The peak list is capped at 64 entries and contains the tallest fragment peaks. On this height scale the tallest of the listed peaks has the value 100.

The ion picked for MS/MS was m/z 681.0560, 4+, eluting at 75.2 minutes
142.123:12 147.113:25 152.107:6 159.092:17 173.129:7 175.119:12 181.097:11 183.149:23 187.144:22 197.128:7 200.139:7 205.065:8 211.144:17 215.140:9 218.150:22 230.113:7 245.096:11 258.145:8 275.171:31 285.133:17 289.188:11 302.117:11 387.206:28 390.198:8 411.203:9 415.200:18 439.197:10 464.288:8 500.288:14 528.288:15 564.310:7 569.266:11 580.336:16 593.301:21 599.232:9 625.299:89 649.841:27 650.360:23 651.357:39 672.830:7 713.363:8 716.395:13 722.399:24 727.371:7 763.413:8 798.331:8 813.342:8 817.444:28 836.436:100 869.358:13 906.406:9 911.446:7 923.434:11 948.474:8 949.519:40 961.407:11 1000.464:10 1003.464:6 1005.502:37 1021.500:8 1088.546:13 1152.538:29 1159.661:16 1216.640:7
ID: LTQFHFHWGNSNDHGSEHTVDGAK (confidence 90%)
Modified residues: none
Chemical formula: C119H165N37O38
Calculated mass: 2720.2116 Da
Precursor mass error: -6.1 ppm
Matched intensity: 17%
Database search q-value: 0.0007
Protein's organism: Rattus norvegicus
Assignments: 275.171 y3 | 147.113 y1 | 218.150 y2 | 187.144 a2 | 159.092 imm(W) | 569.266 y11^2 | 1000.464 y10 | 215.140 b2 | 390.198 y4 | 258.145 y3-NH3 | 911.446 b7 | 727.371 y7 | 200.139 y2-H2O | 197.128 b2-H2O
Another precursor seems to contribute: LPM(+15.99)GMTAENLAAK, charge 2, m/z 681.84; its peaks: 211.144 b2 | 289.188 y3 | 415.200 b4 | 716.395 y7 | 817.444 y8 | 961.407 b9 | 1005.502 y10 | 1152.538 y11

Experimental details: The sample comes from Rattus norvegicus. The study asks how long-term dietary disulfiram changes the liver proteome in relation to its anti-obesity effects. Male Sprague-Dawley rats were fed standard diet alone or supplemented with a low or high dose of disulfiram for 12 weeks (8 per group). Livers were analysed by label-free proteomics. Experimental condition: strain: Sprague-Dawley; material: liver; treatment: disulfiram; dose: 100 mg/kg body weight; medium: standard diet; time: 12 weeks. Proteolysis: trypsin. Note that the data were acquired on Q Exactive with HCD fragmentation.